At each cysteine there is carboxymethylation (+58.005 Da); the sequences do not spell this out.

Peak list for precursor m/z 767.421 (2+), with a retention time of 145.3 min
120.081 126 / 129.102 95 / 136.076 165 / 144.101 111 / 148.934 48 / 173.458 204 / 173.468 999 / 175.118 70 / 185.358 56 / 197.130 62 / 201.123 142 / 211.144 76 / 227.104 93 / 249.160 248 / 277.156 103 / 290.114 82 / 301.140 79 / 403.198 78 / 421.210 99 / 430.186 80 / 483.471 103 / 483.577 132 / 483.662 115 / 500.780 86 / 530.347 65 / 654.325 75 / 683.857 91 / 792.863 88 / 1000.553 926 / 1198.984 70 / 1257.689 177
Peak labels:
y1 +R	175.118
y8	1000.553
y8++	500.780
y11 +GSL	1257.689
b2 +LY	277.156
b4 +GS	421.210
b4-H2O	403.198
a2	249.160
imm. Y	136.076
Proposed peptide: LYGSLPLCVLLER
Assignment confidence: good, 90%
PTMs: only the fixed ones
Theoretical neutral mass: 1532.8273 Da
Explained intensity: 39%
Bonds covered: 4 of 12
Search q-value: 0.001
Protein match: CAAX prenyl protease 2 (RCE1, Q9Y256)
Residues: 307-319
Taxon: Homo sapiens
Observed mass: 1532.827 Da
Stretches of unproven order: L1-Y2, G3-S4, P6-E12

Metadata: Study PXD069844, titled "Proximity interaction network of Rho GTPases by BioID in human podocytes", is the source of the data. In terms of species, the sample is from Homo sapiens. Conditions of this sample: material: immortalized podocytes, streptavidin pulldown. Digestion enzyme: trypsin. Spectra from Orbitrap Fusion.